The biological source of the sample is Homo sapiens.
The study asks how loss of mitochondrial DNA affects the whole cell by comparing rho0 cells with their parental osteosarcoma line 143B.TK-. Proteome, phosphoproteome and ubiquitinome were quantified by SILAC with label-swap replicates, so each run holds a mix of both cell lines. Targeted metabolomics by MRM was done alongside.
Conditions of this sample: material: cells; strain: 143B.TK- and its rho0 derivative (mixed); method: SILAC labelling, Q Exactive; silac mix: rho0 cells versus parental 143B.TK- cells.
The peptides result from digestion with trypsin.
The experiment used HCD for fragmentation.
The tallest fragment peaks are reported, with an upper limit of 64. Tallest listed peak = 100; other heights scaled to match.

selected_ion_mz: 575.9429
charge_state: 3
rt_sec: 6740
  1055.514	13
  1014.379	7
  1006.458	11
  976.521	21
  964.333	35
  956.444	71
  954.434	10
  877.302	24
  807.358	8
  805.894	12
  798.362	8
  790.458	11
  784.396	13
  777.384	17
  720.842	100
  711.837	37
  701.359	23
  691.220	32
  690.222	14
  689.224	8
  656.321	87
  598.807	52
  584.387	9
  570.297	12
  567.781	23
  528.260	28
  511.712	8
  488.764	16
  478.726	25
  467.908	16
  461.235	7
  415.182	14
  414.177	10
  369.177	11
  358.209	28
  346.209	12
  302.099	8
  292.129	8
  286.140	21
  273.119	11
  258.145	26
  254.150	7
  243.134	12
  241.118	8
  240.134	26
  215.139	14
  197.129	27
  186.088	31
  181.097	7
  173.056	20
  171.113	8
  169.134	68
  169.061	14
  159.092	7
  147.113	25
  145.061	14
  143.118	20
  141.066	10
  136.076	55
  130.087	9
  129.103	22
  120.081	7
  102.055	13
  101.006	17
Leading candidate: N(+0.98)GLEDGYGEYRIPNK - 99%
Chemical formula: C75H112N20O27; Calculated mass: 1724.8006 Da; Precursor mass error: +3.6 ppm; Protein match: Alsin (ALS2, Q96Q42); Taxon: Homo sapiens; Observed mass: 1724.807 Da; Residues the ladder does not order: G8-E9, Y10-I12, P13-N14
Interpreted peaks: 147.113 y(1), 358.209 y(3), 790.458 y(6), 976.521 y(8), 488.764 y(8) 2+, 570.297 y(9) 2+, 598.807 y(10) 2+, 656.321 y(11) 2+, 720.842 y(12) 2+, 777.384 y(13) 2+, 805.894 y(14) 2+, 173.056 b(2), 286.140 b(3), 415.182 b(4), 129.103 y(1)-H2O, 130.087 y(1)-NH3, 711.837 y(12)-H2O 2+, 145.061 a(2), 258.145 a(3), 143.118 internal GL-CO, 171.113 internal GL, 215.139 internal LE-CO, 243.134 internal LE, 302.099 internal EDG, 102.055 Imm-E, 136.076 Imm-Y